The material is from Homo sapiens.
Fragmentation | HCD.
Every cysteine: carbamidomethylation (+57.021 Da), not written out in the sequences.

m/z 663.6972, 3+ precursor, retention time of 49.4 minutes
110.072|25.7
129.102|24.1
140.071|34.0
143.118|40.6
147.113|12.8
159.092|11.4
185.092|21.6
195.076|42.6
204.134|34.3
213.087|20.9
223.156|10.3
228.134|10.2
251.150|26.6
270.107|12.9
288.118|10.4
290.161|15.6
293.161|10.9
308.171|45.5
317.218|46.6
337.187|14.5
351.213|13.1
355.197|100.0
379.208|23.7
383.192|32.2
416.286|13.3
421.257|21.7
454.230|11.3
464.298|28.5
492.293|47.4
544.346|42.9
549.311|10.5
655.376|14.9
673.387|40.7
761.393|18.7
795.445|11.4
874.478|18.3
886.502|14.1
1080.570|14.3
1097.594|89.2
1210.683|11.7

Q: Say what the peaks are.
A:
- y1, 147.11
- y2, 204.13
- y3, 317.22
- y4, 416.29
- y6, 544.35
- y7, 673.39
- y10, 886.50
- y12, 1097.59
- y13, 1210.68
- b3, 288.12
- y1-H2O, 129.10
- y7-H2O, 655.38
- y12-NH3, 1080.57
- b2-H2O, 213.09
- b3-H2O, 270.11
- b4-H2O, 383.19
- b5-H2O, 454.23
- b8-H2O, 761.39
- b9-H2O, 874.48
- internal LH-CO, 223.16
- internal GAV, 228.13
- internal LH, 251.15
- internal GLH, 308.17
- internal AGLH, 379.21
- internal GLHL, 421.26
- imm(H), 110.07

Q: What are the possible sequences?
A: ETGIAGLHLPNGGVEGAVLGK [secure, 99%]

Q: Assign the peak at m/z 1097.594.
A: Peak m/z 1097.594 -> y12: the last 12 residues (PNGGVEGAVLGK), charge 1+.

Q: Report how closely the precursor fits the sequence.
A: The error is +0.3 ppm, given a calculated m/z of 663.6970.